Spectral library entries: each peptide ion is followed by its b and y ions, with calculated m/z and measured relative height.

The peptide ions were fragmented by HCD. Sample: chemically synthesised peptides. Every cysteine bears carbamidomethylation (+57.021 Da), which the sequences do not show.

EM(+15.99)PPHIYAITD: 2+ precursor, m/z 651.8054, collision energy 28
235.092/1000 "y2"
134.045/480 "y1"
1068.518/290 "b9"
277.085/250 "b2"
1026.526/250 "y9"
478.221/180 "b8^2+"
955.434/160 "b8"
587.284/100 "y10^2+"
534.763/70 "b9^2+"
348.177/60 "y3"
832.420/60 "y7"
585.287/50 "b10^2+"

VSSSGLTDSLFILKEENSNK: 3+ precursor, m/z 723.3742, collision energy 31
819.423/1000 "y14^2+"
991.507/790 "y18^2+"
187.108/770 "b2"
961.495/740 "y8"
904.475/650 "y16^2+"
848.411/600 "y7"
1035.023/560 "y19^2+"
1221.647/530 "y10"
1074.579/450 "y9"
720.316/430 "y6"
947.991/430 "y17^2+"
768.899/330 "y13^2+"
875.965/300 "y15^2+"
711.385/290 "y12^2+"
462.231/220 "y4"
261.156/210 "y2"
348.188/200 "y3"
591.273/190 "y5"
147.113/160 "y1"
1536.790/150 "y13"
1421.763/140 "y12"
611.327/120 "y10^2+"
1637.838/120 "y14"
1334.731/100 "y11"
667.869/40 "y11^2+"
531.277/30 "b6"

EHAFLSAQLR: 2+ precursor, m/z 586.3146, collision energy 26
905.520/1000 "y8"
834.483/600 "y7"
267.109/570 "b2"
574.331/480 "y5"
687.415/430 "y6"
338.146/330 "b3"
521.793/280 "y9^2+"
485.214/100 "b4"
487.299/100 "y4"
598.298/80 "b5"
175.119/40 "y1"
416.262/40 "y3"
288.203/30 "y2"
685.330/20 "b6"
884.426/20 "b8"
997.510/10 "b9"

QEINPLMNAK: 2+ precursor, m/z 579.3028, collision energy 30
673.370/1000 "y6"
787.413/360 "y7"
900.497/310 "y8"
258.108/220 "b2"
463.233/220 "y4"
332.193/170 "y3"
147.113/130 "y1"
337.189/120 "y6^2+"
218.150/70 "y2"
371.193/70 "b3"
576.317/70 "y5"
394.210/60 "y7^2+"
1029.540/50 "y9"

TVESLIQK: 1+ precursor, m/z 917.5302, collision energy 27
530.282/1000 "b5"
388.255/907 "y3"
275.171/720 "y2"
643.366/667 "b6"
588.372/600 "y5"
717.414/507 "y6"
417.198/333 "b4"
330.166/253 "b3"
501.340/253 "y4"
771.425/187 "b7"
201.123/160 "b2"
147.113/40 "y1"

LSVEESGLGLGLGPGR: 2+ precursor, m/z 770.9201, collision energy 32
726.426/1000 "y8"
983.563/890 "y11"
896.531/660 "y10"
556.320/630 "y6"
1112.606/590 "y12"
386.215/560 "y4"
1241.648/520 "y13"
201.123/340 "b2"
839.510/230 "y9"
669.404/200 "y7"
329.193/190 "y3"
499.299/140 "y5"
175.119/110 "y1"
429.234/100 "b4"
1340.717/100 "y14"
1427.749/80 "y15"
300.192/50 "b3"
702.330/40 "b7"
558.277/30 "b5"
872.436/30 "b9"
1042.542/30 "b11"
232.140/20 "y2"
714.378/20 "y15^2+"

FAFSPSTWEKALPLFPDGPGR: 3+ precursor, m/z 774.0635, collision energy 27
955.500/1000 "y9"
934.489/610 "y17^2+"
598.294/540 "y6"
1051.539/370 "y19^2+"
219.113/360 "b2"
386.215/330 "y4"
978.005/310 "y18^2+"
478.253/260 "y9^2+"
745.363/260 "y7"
299.651/160 "y6^2+"
626.803/140 "b11^2+"
1365.684/140 "b12"
366.181/130 "b3"
1252.600/130 "b11"
453.213/110 "b4"
373.185/100 "y7^2+"
791.922/70 "y14^2+"
858.447/70 "y8"
1068.584/70 "y10"
1087.057/70 "y20^2+"
1139.621/70 "y11"
731.872/60 "b13^2+"
501.242/40 "y5"
885.962/40 "y16^2+"
1267.716/40 "y12"
683.346/30 "b12^2+"
842.446/30 "y15^2+"
1053.468/30 "b9"
175.119/20 "y1"
591.285/20 "b10^2+"
788.414/20 "b14^2+"
924.425/20 "b8"
1396.758/20 "y13"

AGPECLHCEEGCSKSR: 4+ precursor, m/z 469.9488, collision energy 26
583.576/1000 "y14^3+"
602.584/511 "y15^3+"
551.226/355 "y13^3+"
508.211/222 "y12^3+"
556.727/200 "y9^2+"
625.256/156 "y10^2+"
129.066/133 "b2"
761.813/133 "y12^2+"
417.173/89 "y10^3+"
826.335/89 "y13^2+"
347.669/67 "y6^2+"
454.868/67 "y11^3+"
694.330/67 "y6"
412.190/44 "y7^2+"
477.278/44 "y4"
681.798/44 "y11^2+"
262.151/22 "y2"
390.246/22 "y3"
823.373/22 "y7"

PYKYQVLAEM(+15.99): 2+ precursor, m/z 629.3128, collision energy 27
166.053/1000 "y1"
366.133/490 "y3"
892.493/440 "b7"
295.096/430 "y2"
779.409/390 "b6"
963.530/340 "b8"
479.217/320 "y4"
1092.572/250 "b9"
389.218/220 "b3"
680.340/180 "b5"
261.123/140 "b2"
997.502/130 "y8"
552.282/110 "b4"
578.285/110 "y5"
546.790/90 "b9^2+"
1160.566/80 "y9"
482.269/40 "b8^2+"
869.407/40 "y7"
446.750/30 "b7^2+"
706.344/30 "y6"

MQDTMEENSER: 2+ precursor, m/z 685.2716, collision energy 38
1110.437/1000 "y9"
995.410/690 "y8"
763.322/580 "y6"
894.362/460 "y7"
175.119/390 "y1"
634.279/390 "y5"
260.106/340 "b2"
505.237/330 "y4"
375.133/180 "b3"
391.194/130 "y3"
1238.495/80 "y10"
304.162/60 "y2"
476.181/30 "b4"

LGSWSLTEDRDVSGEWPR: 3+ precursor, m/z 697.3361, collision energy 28
823.892/1000 "y14^2+"
989.457/540 "b9"
988.958/490 "y17^2+"
723.834/390 "y12^2+"
780.376/370 "y13^2+"
916.932/290 "y15^2+"
960.448/290 "y16^2+"
171.113/120 "b2"
673.310/100 "y11^2+"
608.789/90 "y10^2+"
258.145/80 "b3"
731.347/80 "y6"
551.275/70 "y9^2+"
458.251/50 "y3"
644.315/40 "y5"
272.172/30 "y2"
175.119/10 "y1"
830.416/10 "y7"

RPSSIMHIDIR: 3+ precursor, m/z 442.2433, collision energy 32
288.203/1000 "y2"
672.350/560 "b6"
541.309/330 "b5"
175.119/290 "y1"
653.373/270 "y5"
516.314/260 "y4"
428.225/200 "b4"
327.190/170 "y5^2+"
403.230/170 "y3"
519.263/170 "b9^2+"
405.208/150 "b7^2+"
784.413/70 "y6"
809.409/70 "b7"
461.750/40 "b8^2+"
392.710/30 "y6^2+"

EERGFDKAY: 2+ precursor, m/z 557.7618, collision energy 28
467.225/1000 "b8^2+"
734.310/320 "b6"
862.405/260 "b7"
253.118/220 "y2"
182.081/160 "y1"
431.706/130 "b7^2+"
493.241/120 "y8^2+"
381.213/60 "y3"
619.283/60 "b5"
933.442/50 "b8"
428.719/30 "y7^2+"
415.194/20 "b3"
496.240/10 "y4"
700.330/10 "y6"